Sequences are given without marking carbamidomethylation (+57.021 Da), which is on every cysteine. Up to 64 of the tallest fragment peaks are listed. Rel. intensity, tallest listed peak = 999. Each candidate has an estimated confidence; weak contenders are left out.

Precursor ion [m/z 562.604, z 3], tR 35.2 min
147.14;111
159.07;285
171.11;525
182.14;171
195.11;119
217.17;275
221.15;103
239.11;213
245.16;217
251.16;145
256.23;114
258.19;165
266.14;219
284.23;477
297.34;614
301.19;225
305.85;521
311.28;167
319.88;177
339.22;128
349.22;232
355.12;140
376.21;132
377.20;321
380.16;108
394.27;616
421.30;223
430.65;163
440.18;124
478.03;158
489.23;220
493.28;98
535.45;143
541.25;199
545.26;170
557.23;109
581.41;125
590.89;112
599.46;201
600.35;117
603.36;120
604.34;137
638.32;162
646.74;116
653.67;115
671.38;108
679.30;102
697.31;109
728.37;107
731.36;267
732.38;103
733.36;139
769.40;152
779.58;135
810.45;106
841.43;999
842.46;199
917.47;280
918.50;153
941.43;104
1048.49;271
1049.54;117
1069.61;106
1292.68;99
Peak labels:
| m/z | ion |
|---|---|
| 182.14 | y(1) +Y |
| 239.11 | y(2) +G |
| 489.23 | y(4) +HL |
| 245.16 | y(4)++ |
| 731.36 | y(6) +NQ |
| 917.47 | y(7) +W |
| 1048.49 | y(8) +M |
| 1292.68 | y(10) +PF |
| 646.74 | y(10)++ |
| 779.58 | y(13)++ +AGH |
| 394.27 | b(4) |
| 638.32 | b(6) +PF |
| 319.88 | b(6)++ |
| 769.40 | b(7) +M |
| 1069.61 | b(9) +WN |
| 535.45 | b(9)++ |
| 599.46 | b(10)++ +Q |
| 221.15 | y(2)-H2O |
| 377.20 | b(4)-NH3 |
| 376.21 | b(4)-H2O or b(7)-H2O++ |
| 159.07 | imm(W) |
| 732.38 | y(6) 13C |
| 918.50 | y(7) 13C |
| 1049.54 | y(8) 13C |
Match: KAGHPFMWNQHLGY [0.99]
Modified residues: none; Elemental formula: C79H108N22O18S; Theoretical neutral mass: 1684.7933 Da; Intensity explained: 37%; Source protein: Creatine kinase M-type (CKM, P06732); Residues: 266-279; Observed mass: 1684.790 Da

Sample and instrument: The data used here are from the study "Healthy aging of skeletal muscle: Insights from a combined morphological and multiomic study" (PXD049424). Source organism: Homo sapiens. Sample details: material: skeletal muscle biopsy; clinical group: healthy (no neuromuscular disorder); extract: whole tissue protein lysate, tryptic digest. Digestion enzyme: trypsin. Recorded with HCD fragmentation (instrument: Orbitrap Fusion Lumos). The fragment scans are low resolution (about ±0.5 m/z).